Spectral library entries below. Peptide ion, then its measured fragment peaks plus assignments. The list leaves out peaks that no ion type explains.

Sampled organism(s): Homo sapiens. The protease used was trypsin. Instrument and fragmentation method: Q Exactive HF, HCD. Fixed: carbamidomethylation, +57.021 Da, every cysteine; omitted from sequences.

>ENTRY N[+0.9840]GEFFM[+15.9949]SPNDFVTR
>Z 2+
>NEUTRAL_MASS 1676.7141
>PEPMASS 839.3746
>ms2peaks
[120.081,58] = F immonium;
[173.057,15] = b2;
[175.120,56] = y1;
[276.170,19] = y2;
[302.099,52] = b3;
[449.165,21] = b4;
[522.309,28] = y4;
[831.404,16] = y7-NH3;
[848.431,78] = y7;
[917.463,14] = y8-H2O;
[935.469,100] = y8;
[1018.505,37] = y9-CH4SO;
[1082.501,44] = y9;
[1229.580,24] = y10
How sure: confident, 98%

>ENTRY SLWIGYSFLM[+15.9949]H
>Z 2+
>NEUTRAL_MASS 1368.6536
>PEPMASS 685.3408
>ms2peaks
[110.072,5] = H immonium;
[120.081,14] = F immonium;
[136.076,7] = Y immonium;
[156.078,14] = y1;
[159.093,100] = W immonium;
[173.130,24] = a2;
[201.124,15] = b2;
[239.116,8] = y2-CH4SO;
[272.177,27] = internal LW-CO;
[285.103,5] = y2-H2O;
[300.175,7] = internal LW;
[303.113,14] = y2;
[352.198,3] = y3-CH4SO;
[357.195,2] = internal WIG;
[387.207,23] = b3;
[416.199,8] = y3;
[495.230,3] = internal SFLM[+15.9949];
[499.267,2] = y4-CH4SO;
[563.263,6] = y4;
[586.306,3] = y5-CH4SO;
[650.301,9] = y5;
[749.370,3] = y6-CH4SO;
[806.387,18] = y7-CH4SO;
[813.366,5] = y6;
[870.385,27] = y7;
[983.473,9] = y8;
[1169.559,3] = y9
How sure: confident, 99%

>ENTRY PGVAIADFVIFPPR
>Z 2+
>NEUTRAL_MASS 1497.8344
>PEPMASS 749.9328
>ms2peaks
[120.082,16] = F immonium;
[127.087,7] = a2;
[155.082,82] = b2;
[175.121,18] = y1;
[226.158,21] = a3;
[228.136,5] = internal GVA;
[254.151,76] = b3;
[297.194,28] = a4;
[325.188,99] = b4;
[352.202,16] = y3-NH3;
[369.227,49] = y3;
[410.278,18] = a5;
[438.275,20] = b5;
[509.311,8] = b6;
[516.296,22] = y4;
[624.333,9] = b7;
[629.376,20] = y5;
[728.445,17] = y6;
[741.419,5] = precursor-NH3++;
[771.409,5] = b8;
[870.471,7] = b9;
[875.516,47] = y7;
[990.549,45] = y8;
[1061.582,100] = y9;
[1174.682,48] = y10;
[1245.714,47] = y11;
[1344.767,8] = y12;
[1401.798,11] = y13
How sure: confident, 99%